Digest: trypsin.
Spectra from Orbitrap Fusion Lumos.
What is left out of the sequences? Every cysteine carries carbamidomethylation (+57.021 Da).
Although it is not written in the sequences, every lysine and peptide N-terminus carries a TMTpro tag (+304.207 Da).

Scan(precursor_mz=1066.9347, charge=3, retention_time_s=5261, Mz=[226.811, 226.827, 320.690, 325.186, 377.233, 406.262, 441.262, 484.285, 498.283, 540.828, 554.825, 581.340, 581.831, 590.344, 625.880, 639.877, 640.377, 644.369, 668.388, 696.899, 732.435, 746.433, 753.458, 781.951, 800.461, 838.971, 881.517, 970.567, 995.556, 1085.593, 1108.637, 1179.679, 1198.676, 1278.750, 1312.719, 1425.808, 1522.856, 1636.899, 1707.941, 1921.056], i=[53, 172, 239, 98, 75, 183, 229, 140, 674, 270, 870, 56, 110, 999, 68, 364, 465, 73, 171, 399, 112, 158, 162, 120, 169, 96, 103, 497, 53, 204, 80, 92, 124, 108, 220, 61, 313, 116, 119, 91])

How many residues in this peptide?
Residue count: 28.

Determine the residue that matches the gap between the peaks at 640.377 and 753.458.
The gap equals 113.081 and corresponds to leucine or isoleucine (L/I), which has a residue mass of 113.084.

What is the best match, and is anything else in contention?
TPHIQNLAVGGVANPINLDGLGVLNLER - confident

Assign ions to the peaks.
590.344 -> b(8)++, 554.825 -> b(7)++, 498.283 -> b(6)++, 970.567 -> y(9)+, 640.377 -> b(3)+, 696.899 -> b(11)++, 639.877 -> b(9)++, 1522.856 -> y(14)+, 320.690 -> b(3)++, 441.262 -> b(5)++, 1312.719 -> y(12)+, 1085.593 -> y(10)+, 406.262 -> b(1)+, 668.388 -> b(10)++, 800.461 -> y(7)+, 753.458 -> b(4)+, 746.433 -> b(12)++, 1198.676 -> y(11)+, 781.951 -> b(13)++, 1707.941 -> y(16)+, 1636.899 -> y(15)+, 581.831 -> b(8)-NH3++, 1278.750 -> b(9)+, 881.517 -> b(5)+, 325.186 -> int NPI, 838.971 -> b(14)++, 1179.679 -> b(8)+, 1921.056 -> y(19)+, 1108.637 -> b(7)+, 377.233 -> b(4)++, 644.369 -> y(5)+, 1425.808 -> y(13)+, 581.340 -> b(8)-H2O++, 995.556 -> b(6)+

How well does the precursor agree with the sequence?
Theoretical m/z 1066.9355; mass error -0.7 ppm.

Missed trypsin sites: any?
There are none.

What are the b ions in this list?
b1, b3, b4, b5, b6, b7, b8, b9, b10, b11, b12, b13 and b14.

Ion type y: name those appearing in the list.
y5, y7, y9, y10, y11, y12, y13, y14, y15, y16 and y19.